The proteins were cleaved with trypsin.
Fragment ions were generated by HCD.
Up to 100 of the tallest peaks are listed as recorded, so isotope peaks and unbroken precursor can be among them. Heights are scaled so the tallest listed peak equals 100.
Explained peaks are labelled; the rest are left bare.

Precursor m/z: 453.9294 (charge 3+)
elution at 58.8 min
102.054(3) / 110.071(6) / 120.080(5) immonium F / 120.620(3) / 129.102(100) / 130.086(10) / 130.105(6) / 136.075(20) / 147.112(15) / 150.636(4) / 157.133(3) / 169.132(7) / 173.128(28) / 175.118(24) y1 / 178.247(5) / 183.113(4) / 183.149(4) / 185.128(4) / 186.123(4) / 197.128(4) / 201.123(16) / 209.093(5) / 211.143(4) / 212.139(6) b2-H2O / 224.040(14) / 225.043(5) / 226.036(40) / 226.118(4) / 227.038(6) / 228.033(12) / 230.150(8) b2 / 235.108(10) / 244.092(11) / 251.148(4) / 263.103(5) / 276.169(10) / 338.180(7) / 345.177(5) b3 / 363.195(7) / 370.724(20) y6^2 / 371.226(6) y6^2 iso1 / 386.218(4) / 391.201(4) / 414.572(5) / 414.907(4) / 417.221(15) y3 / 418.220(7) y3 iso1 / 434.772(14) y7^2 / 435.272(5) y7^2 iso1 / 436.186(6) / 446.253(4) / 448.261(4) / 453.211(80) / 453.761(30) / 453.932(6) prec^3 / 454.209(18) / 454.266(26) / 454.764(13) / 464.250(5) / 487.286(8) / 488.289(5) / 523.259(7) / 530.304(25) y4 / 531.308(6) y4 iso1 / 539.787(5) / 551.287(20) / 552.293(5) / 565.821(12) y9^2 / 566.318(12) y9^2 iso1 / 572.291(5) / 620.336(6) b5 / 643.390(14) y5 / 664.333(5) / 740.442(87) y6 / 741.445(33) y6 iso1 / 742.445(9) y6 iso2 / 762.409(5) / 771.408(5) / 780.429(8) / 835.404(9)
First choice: TKDFKPLINQR, probability 99%
Monoisotopic mass: 1358.7670 Da
Bonds covered: 8 of 10
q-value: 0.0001
Neutral mass: 1358.766 Da
Order not shown by the fragments: T1-K2, N9-Q10